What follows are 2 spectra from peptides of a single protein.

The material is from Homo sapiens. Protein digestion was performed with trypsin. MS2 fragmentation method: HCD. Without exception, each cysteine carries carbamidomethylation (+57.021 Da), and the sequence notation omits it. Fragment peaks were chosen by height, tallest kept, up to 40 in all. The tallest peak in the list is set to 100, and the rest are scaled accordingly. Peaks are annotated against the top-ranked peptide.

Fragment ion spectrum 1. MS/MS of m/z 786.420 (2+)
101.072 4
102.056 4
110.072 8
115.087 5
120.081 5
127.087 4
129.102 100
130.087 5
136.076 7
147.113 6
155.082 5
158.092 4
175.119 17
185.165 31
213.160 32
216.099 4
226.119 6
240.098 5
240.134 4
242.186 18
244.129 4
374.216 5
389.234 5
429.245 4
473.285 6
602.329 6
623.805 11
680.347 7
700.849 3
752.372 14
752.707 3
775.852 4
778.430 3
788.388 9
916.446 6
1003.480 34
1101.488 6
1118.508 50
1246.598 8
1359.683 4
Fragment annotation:
175.119: y1
374.216: y3
473.285: y4
602.329: y5
788.388: y7
916.446: y8
1003.480: y9
1118.508: y10
1246.598: y11
623.805: y11++
1359.683: y12
680.347: y12++
213.160: b2
158.092: y1-NH3
1101.488: y10-NH3
185.165: a2
216.099: int. SQ
242.186: int. LK
244.129: int. KN[Deamidated]
101.072: Q immonium
102.056: E immonium
Leading candidate: VILKN[Deamidated]SQGEEVAQR
Reliability: high, 99%
Not ruled out: -

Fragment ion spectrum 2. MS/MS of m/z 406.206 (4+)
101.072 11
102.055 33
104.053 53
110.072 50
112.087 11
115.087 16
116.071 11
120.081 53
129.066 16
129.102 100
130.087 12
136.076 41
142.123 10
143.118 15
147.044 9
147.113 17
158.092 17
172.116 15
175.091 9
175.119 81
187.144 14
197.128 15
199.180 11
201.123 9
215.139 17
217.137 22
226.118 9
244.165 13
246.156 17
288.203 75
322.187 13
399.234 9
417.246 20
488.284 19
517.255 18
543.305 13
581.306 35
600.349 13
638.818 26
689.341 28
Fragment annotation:
175.119: y1
288.203: y2
417.246: y3
488.284: y4
517.255: y8++
581.306: y9++
638.818: y10++
689.341: y11++
158.092: y1-NH3
399.234: y3-H2O
217.137: a2
187.144: int. LT-CO
197.128: int. LT-H2O
215.139: int. LT
102.055: E immonium
104.053: M immonium
112.087: R-NH3 immonium
Leading candidate: MLTDKEREMAEIR
Reliability: high, 99%
Not ruled out: -

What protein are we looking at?
Lamin-B1 (LMNB1, P20700).

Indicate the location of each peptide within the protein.
MLTDKEREMAEIR (338-350), VILKNSQGEEVAQR (529-542).

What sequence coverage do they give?
Coverage = 27/586 residues = 5%.